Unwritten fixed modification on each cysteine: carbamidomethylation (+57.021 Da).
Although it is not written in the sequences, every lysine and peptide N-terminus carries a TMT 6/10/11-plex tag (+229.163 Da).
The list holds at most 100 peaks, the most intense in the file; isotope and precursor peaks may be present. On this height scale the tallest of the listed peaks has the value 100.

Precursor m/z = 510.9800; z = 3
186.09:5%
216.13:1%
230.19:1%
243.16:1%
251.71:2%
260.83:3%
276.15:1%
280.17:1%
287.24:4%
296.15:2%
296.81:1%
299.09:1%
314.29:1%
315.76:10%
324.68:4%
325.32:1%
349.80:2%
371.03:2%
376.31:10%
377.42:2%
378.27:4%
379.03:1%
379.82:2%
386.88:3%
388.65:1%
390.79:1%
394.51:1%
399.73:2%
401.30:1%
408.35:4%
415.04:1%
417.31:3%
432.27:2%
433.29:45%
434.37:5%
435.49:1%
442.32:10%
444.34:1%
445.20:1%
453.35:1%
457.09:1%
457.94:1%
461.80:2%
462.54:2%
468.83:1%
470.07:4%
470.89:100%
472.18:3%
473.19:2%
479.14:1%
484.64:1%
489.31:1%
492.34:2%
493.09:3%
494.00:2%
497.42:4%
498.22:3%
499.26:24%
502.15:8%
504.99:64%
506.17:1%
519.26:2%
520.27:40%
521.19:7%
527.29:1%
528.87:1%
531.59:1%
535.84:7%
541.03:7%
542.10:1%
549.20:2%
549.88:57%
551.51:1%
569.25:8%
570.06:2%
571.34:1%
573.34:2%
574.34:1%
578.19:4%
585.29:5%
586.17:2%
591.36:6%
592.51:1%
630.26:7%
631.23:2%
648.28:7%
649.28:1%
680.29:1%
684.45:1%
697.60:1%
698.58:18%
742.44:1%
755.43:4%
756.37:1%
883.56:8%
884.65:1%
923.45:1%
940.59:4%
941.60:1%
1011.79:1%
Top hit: LELLGQGASGK
Match confidence: confident
Mods: only the fixed ones; Molecular formula: C62[13C]8H121N15[15N]2O20; Mass error: -0.1 ppm; From protein: mitogen-activated protein kinase kinase (PAPYR_6804, A0ABQ8ULM3); Taxon: Paratrimastix pyriformis; Neutral mass: 1529.918 Da; Order taken from the database: L1-E2
Ion assignments: 260.83 (y3++) | 315.76 (y5-H2O++) | 324.68 (y5++) | 376.31 (y1) | 377.42 (y1 13C) | 378.27 (b5++) | 417.31 (y7++) | 433.29 (y2) | 434.37 (y2 13C) | 442.32 (b6++) | 461.80 (b7-H2O++) | 470.89 (b7++) | 472.18 (b2) | 497.42 (b8-H2O++) | 504.99 (precursor-H2O+++) | 520.27 (y3) | 521.19 (y3 13C) | 549.88 (b9++) | 569.25 (b10-H2O++) | 573.34 (y4-H2O) | 585.29 (b3) | 586.17 (b3 13C) | 591.36 (y4) | 592.51 (y4 13C) | 648.28 (y5) | 649.28 (y5 13C) | 698.58 (b4) | 755.43 (b5) | 756.37 (b5 13C) | 883.56 (b6) | 884.65 (b6 13C) | 940.59 (b7) | 941.60 (b7 13C)

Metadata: In terms of species, the sample is from Paratrimastix pyriformis. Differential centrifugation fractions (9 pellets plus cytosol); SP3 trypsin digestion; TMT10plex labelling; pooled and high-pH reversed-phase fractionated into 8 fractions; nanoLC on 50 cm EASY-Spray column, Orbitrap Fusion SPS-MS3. Sample conditions: material: cells; tmt channels: differential centrifugation subcellular fractions (LOPIT). Enzyme used for proteolysis: trypsin. MS/MS on Orbitrap Fusion, fragmentation by CID. Expect fragment mass errors of up to 0.5 m/z.